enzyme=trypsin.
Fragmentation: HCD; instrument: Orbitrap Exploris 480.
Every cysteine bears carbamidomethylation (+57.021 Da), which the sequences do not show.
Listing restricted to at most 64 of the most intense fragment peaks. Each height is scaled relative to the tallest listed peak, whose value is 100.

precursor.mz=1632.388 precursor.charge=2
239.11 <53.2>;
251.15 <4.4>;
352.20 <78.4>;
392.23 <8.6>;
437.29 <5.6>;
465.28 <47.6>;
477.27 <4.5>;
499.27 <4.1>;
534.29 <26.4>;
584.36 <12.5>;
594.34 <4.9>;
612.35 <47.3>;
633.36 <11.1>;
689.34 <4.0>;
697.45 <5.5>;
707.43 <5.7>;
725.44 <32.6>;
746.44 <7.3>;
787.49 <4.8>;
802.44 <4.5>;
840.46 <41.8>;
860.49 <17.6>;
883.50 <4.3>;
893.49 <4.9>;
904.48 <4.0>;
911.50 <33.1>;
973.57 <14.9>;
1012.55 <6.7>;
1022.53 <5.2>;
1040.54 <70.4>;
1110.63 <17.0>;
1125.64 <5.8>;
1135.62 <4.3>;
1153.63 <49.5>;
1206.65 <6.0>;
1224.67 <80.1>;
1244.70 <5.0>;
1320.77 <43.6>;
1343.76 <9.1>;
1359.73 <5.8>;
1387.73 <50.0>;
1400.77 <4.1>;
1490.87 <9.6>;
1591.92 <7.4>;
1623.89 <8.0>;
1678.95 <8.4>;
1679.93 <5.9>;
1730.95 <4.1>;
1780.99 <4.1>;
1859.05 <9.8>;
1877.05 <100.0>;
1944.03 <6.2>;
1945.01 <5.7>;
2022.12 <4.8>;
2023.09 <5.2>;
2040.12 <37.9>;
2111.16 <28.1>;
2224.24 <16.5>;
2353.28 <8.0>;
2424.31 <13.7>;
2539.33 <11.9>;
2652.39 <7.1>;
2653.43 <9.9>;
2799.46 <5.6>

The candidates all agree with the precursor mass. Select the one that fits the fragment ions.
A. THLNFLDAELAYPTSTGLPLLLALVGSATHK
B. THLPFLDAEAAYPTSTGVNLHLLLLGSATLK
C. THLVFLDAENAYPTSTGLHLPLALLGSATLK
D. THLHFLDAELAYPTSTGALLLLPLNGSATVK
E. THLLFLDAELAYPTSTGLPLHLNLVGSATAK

Answer E: THLLFLDAELAYPTSTGLPLHLNLVGSATAK.

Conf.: 0.99
Ion assignments:
* 477.27 = y5
* 534.29 = y6
* 633.36 = y7
* 746.44 = y8
* 860.49 = y9
* 973.57 = y10
* 1110.63 = y11
* 1320.77 = y13
* 1490.87 = y15
* 1591.92 = y16
* 1678.95 = y17
* 1877.05 = y19
* 2040.12 = y20
* 2111.16 = y21
* 2224.24 = y22
* 2353.28 = y23
* 2424.31 = y24
* 2539.33 = y25
* 239.11 = b2
* 352.20 = b3
* 465.28 = b4
* 612.35 = b5
* 725.44 = b6
* 840.46 = b7
* 911.50 = b8
* 1040.54 = b9
* 1153.63 = b10
* 1224.67 = b11
* 1387.73 = b12
* 1944.03 = b18
* 1859.05 = y19-H2O
* 2022.12 = y20-H2O
* 594.34 = b5-H2O
* 707.43 = b6-H2O
* 893.49 = b8-H2O
* 1022.53 = b9-H2O
* 1135.62 = b10-H2O
* 1206.65 = b11-H2O
* 437.29 = a4
* 584.36 = a5
* 697.45 = a6
* 883.50 = a8
* 1012.55 = a9
* 1125.64 = a10
* 1359.73 = a12
* 1623.89 = parent-NH3++
* 251.15 = int HL